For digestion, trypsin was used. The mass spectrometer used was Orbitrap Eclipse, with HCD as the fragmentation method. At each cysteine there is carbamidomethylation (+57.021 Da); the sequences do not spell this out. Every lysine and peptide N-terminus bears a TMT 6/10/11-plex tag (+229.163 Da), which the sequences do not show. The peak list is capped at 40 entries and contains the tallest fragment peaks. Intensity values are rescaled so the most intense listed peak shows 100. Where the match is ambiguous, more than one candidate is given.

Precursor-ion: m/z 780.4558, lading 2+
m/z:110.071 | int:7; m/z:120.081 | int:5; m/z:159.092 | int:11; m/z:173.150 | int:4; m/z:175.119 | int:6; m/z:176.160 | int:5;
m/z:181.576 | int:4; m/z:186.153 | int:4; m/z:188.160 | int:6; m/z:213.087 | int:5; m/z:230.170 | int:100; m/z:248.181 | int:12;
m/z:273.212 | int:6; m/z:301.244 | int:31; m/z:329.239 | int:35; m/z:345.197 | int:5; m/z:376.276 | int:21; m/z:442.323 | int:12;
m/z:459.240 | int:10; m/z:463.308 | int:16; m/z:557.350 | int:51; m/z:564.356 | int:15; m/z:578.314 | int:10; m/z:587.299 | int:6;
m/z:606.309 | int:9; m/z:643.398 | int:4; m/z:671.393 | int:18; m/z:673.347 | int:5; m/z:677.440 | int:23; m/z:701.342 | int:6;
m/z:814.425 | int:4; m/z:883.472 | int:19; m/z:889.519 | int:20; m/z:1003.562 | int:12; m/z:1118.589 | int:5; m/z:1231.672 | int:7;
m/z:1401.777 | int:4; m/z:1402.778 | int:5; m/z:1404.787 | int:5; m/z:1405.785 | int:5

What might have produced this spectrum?
VLDNPDLTSK
Confidence: high
Runners-up: none found

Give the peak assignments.
376.276 -> y1; 463.308 -> y2; 564.356 -> y3; 677.440 -> y4; 889.519 -> y6; 1003.562 -> y7; 1118.589 -> y8; 1231.672 -> y9; 329.239 -> b1; 442.323 -> b2; 557.350 -> b3; 671.393 -> b4; 883.472 -> b6; 301.244 -> a1; 643.398 -> a4; 213.087 -> int(PD); 230.170 -> whole tag

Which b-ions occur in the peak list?
b1, b2, b3, b4 and b6.

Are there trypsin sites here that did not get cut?
Missed cleavages: none.

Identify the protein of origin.
Connector enhancer of kinase suppressor of ras 2 (Cnksr2, Q80YA9), residues 973 to 982.